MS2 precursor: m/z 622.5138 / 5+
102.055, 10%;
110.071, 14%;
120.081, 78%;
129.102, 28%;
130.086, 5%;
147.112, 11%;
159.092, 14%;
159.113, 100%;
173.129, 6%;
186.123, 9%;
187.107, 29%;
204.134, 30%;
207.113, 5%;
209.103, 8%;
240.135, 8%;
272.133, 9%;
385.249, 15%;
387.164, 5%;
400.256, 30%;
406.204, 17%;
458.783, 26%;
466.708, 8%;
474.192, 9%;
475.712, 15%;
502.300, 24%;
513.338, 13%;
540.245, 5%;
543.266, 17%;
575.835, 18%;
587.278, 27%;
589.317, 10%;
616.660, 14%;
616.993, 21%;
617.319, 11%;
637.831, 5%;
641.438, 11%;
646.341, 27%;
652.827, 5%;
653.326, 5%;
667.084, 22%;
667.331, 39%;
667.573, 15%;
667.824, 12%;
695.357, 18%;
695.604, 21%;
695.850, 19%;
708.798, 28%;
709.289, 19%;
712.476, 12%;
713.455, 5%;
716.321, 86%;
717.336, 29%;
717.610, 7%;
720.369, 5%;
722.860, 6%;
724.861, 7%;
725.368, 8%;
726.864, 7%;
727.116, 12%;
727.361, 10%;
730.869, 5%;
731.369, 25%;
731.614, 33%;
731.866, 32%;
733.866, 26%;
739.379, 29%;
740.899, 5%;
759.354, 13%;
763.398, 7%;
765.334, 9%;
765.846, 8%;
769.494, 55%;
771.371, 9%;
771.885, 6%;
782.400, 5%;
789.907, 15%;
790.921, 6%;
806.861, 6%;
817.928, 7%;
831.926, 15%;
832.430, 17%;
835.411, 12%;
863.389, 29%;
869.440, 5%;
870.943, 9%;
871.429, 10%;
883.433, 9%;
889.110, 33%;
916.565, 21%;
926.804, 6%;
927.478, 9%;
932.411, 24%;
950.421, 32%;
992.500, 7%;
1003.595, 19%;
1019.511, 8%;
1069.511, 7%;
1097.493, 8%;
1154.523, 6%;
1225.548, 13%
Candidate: SVGSLGGGNHFIEIAQGKEHAFLCIHSGSR
Reliability: probable
Formula: C135H210N42O41S; Precursor error: -1.1 ppm; Matched intensity: 23%; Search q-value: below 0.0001
Peak annotations: {"159.113": "a2", "120.081": "imm(F)", "889.110": "y25+++", "187.107": "b2", "733.866": "y13-H2O++", "406.204": "y4", "543.266": "y5", "110.071": "imm(H)", "759.354": "y7", "835.411": "y15++", "102.055": "imm(E)", "272.133": "y5++", "870.943": "y16++", "927.478": "y17++", "1019.511": "y9", "926.804": "y26+++", "720.369": "b15++"}
Looks chimeric with: RDDSLEFSFGAKLPVGK (3+, m/z 622.67): y1 147.112, y2 204.134, b3 387.164, y4 400.256, b4 474.192, y5 513.338, b5 587.278, y6 641.438, y7 712.476, b6 716.321, y8 769.494, b7 863.389, y9 916.565, b8 950.421, y10 1003.595, b9 1097.493, b11 1225.548

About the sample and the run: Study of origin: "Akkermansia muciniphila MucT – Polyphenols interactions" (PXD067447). The origin of the sample is Akkermansia muciniphila ATCC BAA-835. The sample: strain: MucT (ATCC BAA-835); material: cells; medium: basal medium; treatment: vehicle control; time: 21 h. Enzymatic digestion was performed using trypsin. The instrument was Orbitrap Exploris 480, and the fragmentation method was HCD.